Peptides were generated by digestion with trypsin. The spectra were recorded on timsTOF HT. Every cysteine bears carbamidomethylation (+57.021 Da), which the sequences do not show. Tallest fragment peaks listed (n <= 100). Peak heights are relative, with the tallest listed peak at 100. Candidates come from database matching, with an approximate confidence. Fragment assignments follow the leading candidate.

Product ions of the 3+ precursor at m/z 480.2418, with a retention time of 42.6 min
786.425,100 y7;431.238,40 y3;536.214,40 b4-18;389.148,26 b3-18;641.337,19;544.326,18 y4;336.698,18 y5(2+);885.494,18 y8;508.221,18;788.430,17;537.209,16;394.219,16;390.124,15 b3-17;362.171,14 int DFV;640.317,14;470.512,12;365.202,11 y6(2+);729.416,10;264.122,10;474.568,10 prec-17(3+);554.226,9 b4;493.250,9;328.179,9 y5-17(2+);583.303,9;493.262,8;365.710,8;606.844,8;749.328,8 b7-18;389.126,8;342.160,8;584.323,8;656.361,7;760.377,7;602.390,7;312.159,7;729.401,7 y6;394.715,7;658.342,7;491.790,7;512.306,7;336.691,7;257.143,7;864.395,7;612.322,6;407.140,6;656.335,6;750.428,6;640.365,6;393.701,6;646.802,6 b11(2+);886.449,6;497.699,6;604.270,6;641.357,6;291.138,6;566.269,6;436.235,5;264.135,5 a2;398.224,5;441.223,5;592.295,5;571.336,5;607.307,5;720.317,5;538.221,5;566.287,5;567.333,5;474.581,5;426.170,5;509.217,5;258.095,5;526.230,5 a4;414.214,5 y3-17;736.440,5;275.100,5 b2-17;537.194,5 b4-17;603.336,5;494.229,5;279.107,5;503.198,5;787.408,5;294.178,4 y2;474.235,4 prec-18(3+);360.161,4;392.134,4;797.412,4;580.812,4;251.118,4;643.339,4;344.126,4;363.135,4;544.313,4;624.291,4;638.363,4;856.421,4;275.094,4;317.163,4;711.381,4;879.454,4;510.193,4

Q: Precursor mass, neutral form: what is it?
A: Take the m/z, subtract 1.00728, multiply what remains by 3, and you get 1437.704 Da.

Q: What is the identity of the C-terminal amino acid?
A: Lysine (K).

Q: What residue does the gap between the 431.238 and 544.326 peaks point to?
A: Difference 113.088, in line with leucine or isoleucine (L/I) (residue mass 113.084).

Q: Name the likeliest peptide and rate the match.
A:
  QYDFVGGQLHFK (confidence 99%)

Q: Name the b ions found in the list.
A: b4 and b11.

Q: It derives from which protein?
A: PCI domain-containing protein (NEF87_003698, A0ABY6HV68), residues 371 to 382.